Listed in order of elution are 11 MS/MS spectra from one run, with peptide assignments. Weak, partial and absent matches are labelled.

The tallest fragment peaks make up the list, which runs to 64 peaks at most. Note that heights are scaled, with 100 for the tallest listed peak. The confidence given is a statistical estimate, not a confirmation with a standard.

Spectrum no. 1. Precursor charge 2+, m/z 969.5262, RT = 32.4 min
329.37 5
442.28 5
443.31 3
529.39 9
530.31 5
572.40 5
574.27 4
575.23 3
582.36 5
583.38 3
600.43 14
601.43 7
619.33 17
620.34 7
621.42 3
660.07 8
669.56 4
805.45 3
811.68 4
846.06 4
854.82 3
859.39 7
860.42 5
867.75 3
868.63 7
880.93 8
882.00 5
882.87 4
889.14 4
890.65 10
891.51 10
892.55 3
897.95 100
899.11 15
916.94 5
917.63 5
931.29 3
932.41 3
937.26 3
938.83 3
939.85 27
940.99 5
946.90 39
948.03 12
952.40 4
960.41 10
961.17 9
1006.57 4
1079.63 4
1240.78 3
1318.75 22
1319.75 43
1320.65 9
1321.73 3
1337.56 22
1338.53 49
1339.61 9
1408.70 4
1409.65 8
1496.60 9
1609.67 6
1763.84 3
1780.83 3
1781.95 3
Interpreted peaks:
b1 329.37
b2 442.28
b3 529.39
b4-H2O 582.36
b4 600.43
y7 859.39
y7 M+1 860.42
y8 1006.57
y10 1240.78
y11 1337.56
y12 1408.70
Proposed peptide: (+229.16)-VLSAPPHFHFGQTNR selected as M+1 (0.99)
Calculated mass: 1936.0271 Da | Intensity explained: 13% | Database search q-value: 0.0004

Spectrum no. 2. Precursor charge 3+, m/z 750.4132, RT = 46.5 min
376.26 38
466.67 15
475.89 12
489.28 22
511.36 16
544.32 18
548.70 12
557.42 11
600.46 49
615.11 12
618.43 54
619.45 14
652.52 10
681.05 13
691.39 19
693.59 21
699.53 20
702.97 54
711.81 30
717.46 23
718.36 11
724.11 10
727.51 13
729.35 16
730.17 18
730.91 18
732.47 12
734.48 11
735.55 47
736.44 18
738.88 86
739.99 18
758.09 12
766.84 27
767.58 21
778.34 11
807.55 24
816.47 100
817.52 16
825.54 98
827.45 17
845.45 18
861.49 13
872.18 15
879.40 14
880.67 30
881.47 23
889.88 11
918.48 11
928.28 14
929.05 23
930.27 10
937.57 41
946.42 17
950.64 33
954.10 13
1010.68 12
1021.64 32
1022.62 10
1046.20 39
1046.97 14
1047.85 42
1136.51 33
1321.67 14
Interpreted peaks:
y1 376.26
y2 489.28
b8^2+ 511.36
b3 544.32
y8^2+ 557.42
y9^2+ 615.11
y3 618.43
y3 M+1 619.45
b11-H2O^2+ 652.52
b4 691.39
y4-H2O 699.53
b12^2+ 702.97
y4 717.46
y4 M+1 718.36
b13-H2O^2+ 758.09
b13^2+ 766.84
b5 778.34
b14-H2O^2+ 807.55
b14^2+ 816.47
y5-H2O 827.45
y5 845.45
b6-H2O 861.49
b15-H2O^2+ 872.18
b6 879.40
b15^2+ 880.67
b16^2+ 937.57
b7 950.64
b8 1021.64
b8 M+1 1022.62
b9 1136.51
b11 1321.67
Proposed peptide: (+229.16)-SQVFSTAADGQT(-18.01)QVEIK(+229.16) (0.60); else (+229.16)-SQVFSTAAD(-18.01)GQTQVEIK(+229.16) (0.20)
Same sequence; the site is what is uncertain.

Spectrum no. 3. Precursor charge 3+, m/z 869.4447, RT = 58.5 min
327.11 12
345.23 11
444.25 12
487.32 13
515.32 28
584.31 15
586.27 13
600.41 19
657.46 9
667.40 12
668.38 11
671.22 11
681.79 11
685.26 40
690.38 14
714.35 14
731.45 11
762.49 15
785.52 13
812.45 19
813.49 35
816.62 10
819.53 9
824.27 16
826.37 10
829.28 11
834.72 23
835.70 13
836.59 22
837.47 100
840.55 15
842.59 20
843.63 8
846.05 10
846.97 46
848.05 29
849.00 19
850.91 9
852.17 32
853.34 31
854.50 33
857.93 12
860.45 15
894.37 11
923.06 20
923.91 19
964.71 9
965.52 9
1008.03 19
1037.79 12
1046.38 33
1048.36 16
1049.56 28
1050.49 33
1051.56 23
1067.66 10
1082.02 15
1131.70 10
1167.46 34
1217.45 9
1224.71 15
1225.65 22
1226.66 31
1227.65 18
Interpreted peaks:
b1 345.23
b2 444.25
a3 487.32
b3 515.32
y9^2+ or a4 584.31
b10^2+ 671.22
y11^2+ 690.38
y5 762.49
y13^2+ 819.53
b6 840.55
b14^2+ 854.50
b15^2+ 923.06
y17^2+ 1046.38
b18^2+ 1067.66
y18^2+ 1082.02
y19^2+ 1131.70
y9 1167.46
Proposed peptide: (+229.16)-DVAPPMEEEIVPGNDTTSPK(+229.16) with a sodium ion in place of a proton (+21.982 Da); the site is not settled (0.40)

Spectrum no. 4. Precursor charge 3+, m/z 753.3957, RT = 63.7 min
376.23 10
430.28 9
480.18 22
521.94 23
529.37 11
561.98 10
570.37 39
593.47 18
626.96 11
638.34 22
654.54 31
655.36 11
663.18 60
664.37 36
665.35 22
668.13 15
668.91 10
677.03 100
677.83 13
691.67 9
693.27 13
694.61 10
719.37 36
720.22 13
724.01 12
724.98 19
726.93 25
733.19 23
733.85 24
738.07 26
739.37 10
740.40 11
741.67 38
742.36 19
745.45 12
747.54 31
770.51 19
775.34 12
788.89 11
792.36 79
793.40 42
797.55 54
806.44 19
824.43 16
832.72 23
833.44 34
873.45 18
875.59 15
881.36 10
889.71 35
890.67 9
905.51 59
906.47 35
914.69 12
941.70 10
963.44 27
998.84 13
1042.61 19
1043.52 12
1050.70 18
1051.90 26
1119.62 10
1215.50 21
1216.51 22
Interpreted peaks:
b2 430.28
y4 480.18
y9^2+ 521.94
b3 529.37
y5 593.47
b9^2+ 677.03
y11^2+ 693.27
b10^2+ 733.85
b5 745.45
y7 792.36
y7 M+1 793.40
b11^2+ 797.55
b6 873.45
b13^2+ 889.71
y8 905.51
y8 M+1 906.47
y15^2+ 914.69
b15^2+ 998.84
y9 1042.61
y9 M+1 1043.52
b8 1215.50
Proposed peptide: (+229.16)-TVVSEQC(+125.05)NHLQAIFASR selected as M+1 (0.90); else (+229.16)-TVVSEQC(+125.05)N(+0.98)HLQAIFASR (0.05)
Either deamidation, or the instrument picked a heavier isotope.
Calculated mass: 2256.1524 Da | Intensity explained: 43% | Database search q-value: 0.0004

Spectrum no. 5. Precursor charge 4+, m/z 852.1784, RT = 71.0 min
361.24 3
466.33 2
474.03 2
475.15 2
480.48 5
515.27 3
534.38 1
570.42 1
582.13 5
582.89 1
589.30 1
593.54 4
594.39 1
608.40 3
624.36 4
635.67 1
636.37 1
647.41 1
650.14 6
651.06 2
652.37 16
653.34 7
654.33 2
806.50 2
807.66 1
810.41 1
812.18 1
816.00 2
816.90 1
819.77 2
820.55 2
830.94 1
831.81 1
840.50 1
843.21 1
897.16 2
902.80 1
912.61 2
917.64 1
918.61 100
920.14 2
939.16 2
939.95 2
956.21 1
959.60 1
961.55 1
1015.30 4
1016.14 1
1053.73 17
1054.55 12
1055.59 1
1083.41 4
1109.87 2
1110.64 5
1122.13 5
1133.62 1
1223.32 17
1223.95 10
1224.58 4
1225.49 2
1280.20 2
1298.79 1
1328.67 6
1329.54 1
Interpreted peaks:
b1 361.24
b7^2+ 480.48
b3 515.27
y8^2+ 582.13
b9^2+ 593.54
a4 624.36
b10^2+ 650.14
b4 652.37
b4 M+1 653.34
y13^2+ 897.16
y22^3+ 918.61
y25^3+ 1015.30
y16^2+ 1053.73
y19^2+ 1223.32
Proposed peptide: (+229.16)-MPGHPPLPEIPSEMGVC(+125.05)DSEK(+229.16)PESTR selected as M+2 (0.90)
Calculated mass: 3402.6664 Da | Intensity explained: 64% | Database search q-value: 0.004

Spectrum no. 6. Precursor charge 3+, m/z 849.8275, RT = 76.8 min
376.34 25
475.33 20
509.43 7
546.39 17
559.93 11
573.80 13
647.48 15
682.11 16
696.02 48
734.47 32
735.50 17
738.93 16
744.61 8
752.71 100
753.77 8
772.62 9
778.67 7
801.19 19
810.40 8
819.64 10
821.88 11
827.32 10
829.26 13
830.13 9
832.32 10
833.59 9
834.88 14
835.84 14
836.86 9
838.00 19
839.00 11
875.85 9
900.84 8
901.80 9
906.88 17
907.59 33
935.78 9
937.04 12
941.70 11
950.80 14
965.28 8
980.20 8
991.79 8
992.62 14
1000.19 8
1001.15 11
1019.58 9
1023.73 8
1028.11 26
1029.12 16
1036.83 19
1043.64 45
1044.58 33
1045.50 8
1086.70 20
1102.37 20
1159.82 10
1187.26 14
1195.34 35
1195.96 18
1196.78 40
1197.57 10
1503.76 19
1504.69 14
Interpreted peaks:
y1 376.34
y2 475.33
b7^2+ 509.43
y3 546.39
b8^2+ 573.80
y4 647.48
b10^2+ 696.02
y5 734.47
y5 M+1 735.50
b11^2+ 752.71
b12^2+ 801.19
y14^2+ 900.84
b14^2+ 906.88
b15-H2O^2+ 941.70
b15^2+ 950.80
y16^2+ 1000.19
b16^2+ 1001.15
b17^2+ 1036.83
y8 1043.64
y8 M+1 1044.58
y18^2+ 1102.37
b11 1503.76
b11 M+1 1504.69
Proposed peptide: (+229.16)-NFGAQNREPFIPVLSTAVK(+229.16) selected as M+1 (0.98)
Calculated mass: 2545.4422 Da | Intensity explained: 50% | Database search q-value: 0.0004

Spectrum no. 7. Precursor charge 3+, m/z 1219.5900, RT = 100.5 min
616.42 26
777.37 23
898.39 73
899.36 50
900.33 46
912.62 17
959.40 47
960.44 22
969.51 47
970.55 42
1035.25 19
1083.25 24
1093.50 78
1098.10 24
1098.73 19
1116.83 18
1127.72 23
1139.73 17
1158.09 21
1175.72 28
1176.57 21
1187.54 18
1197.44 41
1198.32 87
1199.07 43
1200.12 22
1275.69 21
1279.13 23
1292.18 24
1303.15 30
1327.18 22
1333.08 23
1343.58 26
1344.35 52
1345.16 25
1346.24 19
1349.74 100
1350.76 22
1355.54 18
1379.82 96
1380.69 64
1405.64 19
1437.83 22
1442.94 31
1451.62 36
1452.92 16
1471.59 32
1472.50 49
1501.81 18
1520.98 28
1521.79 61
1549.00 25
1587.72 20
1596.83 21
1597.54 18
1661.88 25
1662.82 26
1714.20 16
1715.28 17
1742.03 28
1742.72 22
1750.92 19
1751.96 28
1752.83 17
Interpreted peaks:
y5 616.42
b6 898.39
b6 M+1 899.36
y8 959.40
y8 M+1 960.44
b7 969.51
b16^2+ 1093.50
y21^2+ 1344.35
y22^2+ 1379.82
y12 1471.59
b23^2+ 1520.98
y26^2+ 1596.83
Proposed peptide: (+229.16)-SFTSMDAPVMIMN(+0.98)GK(+229.16)DEMHDVEDELAQR selected as M+1 (0.45); else (+229.16)-SFTSMDAPVMIMNGK(+229.16)DEMHDVEDELAQR selected as M+2 (0.35)
Either deamidation, or the instrument picked a heavier isotope.

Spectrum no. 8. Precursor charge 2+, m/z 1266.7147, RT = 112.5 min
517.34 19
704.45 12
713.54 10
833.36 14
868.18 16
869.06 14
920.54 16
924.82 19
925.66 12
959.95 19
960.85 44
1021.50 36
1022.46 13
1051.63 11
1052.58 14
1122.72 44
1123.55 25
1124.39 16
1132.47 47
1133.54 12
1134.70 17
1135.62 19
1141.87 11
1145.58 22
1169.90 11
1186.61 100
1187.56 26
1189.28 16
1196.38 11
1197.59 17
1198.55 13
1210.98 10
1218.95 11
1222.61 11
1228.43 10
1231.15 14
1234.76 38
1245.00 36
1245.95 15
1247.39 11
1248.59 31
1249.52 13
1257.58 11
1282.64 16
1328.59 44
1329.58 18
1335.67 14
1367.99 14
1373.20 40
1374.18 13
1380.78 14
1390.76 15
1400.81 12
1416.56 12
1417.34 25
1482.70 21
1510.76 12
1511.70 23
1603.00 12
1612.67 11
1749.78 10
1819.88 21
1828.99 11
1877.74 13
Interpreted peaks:
b3 517.34
y4 704.45
b5 713.54
y5 833.36
y6 920.54
y7 1021.50
y7 M+1 1022.46
y8 1134.70
b9 1197.59
b9 M+1 1198.55
b12 1510.76
Proposed peptide: (+229.16)-TSVPVSSYFSLLTSEQVTK(+229.16) selected as M+1 (0.90)
Calculated mass: 2530.3936 Da | Intensity explained: 14% | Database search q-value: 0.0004

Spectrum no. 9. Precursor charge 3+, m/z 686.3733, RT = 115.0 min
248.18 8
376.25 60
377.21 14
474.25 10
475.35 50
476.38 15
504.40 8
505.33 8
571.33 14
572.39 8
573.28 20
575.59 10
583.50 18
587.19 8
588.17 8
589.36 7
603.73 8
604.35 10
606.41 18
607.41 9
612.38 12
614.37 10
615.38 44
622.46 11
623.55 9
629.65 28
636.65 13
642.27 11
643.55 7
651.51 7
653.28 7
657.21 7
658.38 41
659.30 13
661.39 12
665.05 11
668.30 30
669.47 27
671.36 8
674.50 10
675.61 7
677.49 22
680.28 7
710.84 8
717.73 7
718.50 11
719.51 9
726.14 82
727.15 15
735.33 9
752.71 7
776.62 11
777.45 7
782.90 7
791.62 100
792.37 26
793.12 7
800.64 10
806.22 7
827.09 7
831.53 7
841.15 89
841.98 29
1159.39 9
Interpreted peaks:
y1 376.25
y1 M+1 377.21
y2 475.35
y2 M+1 476.38
b9^2+ 583.50
y3 606.41
y3 M+1 607.41
y10^2+ 661.39
precursor-H2O^3+ 680.28
y11^2+ 710.84
b12^2+ 726.14
b5 735.33
b13^2+ 791.62
b14^2+ 841.15
Proposed peptide: (+229.16)-TAM(+15.99)SVMADLGDLMVK(+229.16) selected as M+1 (0.90)
Calculated mass: 2055.0820 Da | Intensity explained: 43% | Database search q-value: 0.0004

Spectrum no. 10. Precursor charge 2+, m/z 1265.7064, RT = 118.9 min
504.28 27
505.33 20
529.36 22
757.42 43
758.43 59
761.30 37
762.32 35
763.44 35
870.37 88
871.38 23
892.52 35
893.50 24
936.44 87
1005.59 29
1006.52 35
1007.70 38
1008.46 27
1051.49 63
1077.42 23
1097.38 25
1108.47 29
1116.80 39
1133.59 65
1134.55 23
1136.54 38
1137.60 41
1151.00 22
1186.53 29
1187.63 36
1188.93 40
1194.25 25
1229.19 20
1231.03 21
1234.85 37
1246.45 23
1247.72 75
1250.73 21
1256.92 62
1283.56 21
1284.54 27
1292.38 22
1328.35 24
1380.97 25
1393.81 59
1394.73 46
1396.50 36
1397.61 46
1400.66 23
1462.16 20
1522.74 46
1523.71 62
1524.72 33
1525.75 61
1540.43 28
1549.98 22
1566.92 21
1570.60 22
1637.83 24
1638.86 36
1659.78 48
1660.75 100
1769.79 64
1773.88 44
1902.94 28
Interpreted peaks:
y2 504.28
b3 529.36
b5 757.42
y5 761.30
b6 870.37
b6 M+1 871.38
y6 892.52
y6 M+1 893.50
y7 1005.59
b7 1007.70
b17^2+ 1077.42
a8 1108.47
y8 1133.59
y8 M+1 1134.55
b8 1136.54
y9 1246.45
b9 1283.56
y10 1393.81
y10 M+1 1394.73
b10 1396.50
y11 1522.74
b12 1637.83
y12 1659.78
Proposed peptide: (+229.16)-NGQVELHEFLQLMSAVQK(+229.16) selected as M+1 (0.98)
Calculated mass: 2528.3827 Da | Intensity explained: 35% | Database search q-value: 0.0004

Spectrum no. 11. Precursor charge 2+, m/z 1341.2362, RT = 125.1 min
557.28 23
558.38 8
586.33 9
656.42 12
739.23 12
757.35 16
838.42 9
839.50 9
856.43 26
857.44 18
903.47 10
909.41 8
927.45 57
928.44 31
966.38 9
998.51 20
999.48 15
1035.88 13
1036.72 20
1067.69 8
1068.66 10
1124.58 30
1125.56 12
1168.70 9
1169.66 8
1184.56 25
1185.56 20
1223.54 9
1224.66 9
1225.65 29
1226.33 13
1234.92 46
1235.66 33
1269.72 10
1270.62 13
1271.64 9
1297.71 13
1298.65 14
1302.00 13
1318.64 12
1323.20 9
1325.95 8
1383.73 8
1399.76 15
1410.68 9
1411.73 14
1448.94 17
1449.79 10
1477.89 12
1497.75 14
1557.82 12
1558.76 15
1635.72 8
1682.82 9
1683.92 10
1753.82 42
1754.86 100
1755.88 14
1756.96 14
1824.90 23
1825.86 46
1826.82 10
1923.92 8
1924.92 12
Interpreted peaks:
b3 557.28
b3 M+1 558.38
b4 656.42
b5 757.35
b6-H2O 838.42
b6 856.43
b6 M+1 857.44
b7-H2O 909.41
b7 927.45
b7 M+1 928.44
y7 998.51
y7 M+1 999.48
y20^2+ 1168.70
y9 1184.56
y9 M+1 1185.56
b10 1270.62
b10 M+1 1271.64
y10 1297.71
b11 1383.73
y11 1410.68
y12 1557.82
y12 M+1 1558.76
b14 1682.82
b14 M+1 1683.92
y14 1753.82
y15 1824.90
y16 1923.92
y16 M+1 1924.92
Proposed peptide: (+229.16)-DPDVTVAPVFLLGESSVEYGK(+229.16) selected as M+1 (0.99)
Calculated mass: 2679.4413 Da | Intensity explained: 43% | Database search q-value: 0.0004

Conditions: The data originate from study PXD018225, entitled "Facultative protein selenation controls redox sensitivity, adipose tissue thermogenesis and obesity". The origin of the sample is Mus musculus. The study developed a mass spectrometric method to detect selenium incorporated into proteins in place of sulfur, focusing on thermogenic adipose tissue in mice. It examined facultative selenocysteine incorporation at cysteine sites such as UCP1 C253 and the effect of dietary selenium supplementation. Digestion was done with trypsin. Precursors were fragmented using CID; instrument: LTQ Orbitrap Velos. Low-resolution MS/MS; allow 0.5 m/z on fragment masses.